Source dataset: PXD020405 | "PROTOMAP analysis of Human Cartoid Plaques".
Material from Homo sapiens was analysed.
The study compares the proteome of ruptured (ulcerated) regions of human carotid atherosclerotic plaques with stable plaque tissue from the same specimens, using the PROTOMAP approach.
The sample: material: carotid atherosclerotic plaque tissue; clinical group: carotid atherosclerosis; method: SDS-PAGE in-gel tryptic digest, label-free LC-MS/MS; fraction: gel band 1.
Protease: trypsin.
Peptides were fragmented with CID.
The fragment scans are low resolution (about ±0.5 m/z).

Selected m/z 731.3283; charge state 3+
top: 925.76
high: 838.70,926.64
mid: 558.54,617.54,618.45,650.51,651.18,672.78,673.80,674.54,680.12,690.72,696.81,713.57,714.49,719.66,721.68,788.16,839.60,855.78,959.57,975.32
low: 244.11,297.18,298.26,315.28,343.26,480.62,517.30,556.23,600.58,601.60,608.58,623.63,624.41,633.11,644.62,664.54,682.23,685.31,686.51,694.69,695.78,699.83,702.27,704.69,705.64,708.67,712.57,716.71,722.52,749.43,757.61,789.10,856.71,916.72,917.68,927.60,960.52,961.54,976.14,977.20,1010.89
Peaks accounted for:
ion	m/z
b(3)	244.11
b(4)	343.26
b(5)	517.30
y(9)++	558.54
b(11)++ or y(15)+++	617.54
y(16)+++	650.51
y(11)++	680.12
b(13)-H2O++	713.57
y(6)	749.43
y(13)++	788.16
y(14)++	838.70
y(15)++	925.76
y(16)++	975.32
First choice: GDAVC(+71.04)TESGWRPLPSC(+57.02)EEK 0.90
Modifications: propionamide on C5 and carbamidomethylation on C16 | Formula: C91H142N26O33S2 | Calculated monoisotopic mass: 2190.9674 Da | Precursor mass error: -2.0 ppm | Matched intensity: 47% | Bond coverage: 7 of 18 | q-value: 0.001 | Protein match: Complement factor H (CFH, P08603) | Protein positions: 247-265 | Protein's organism: Homo sapiens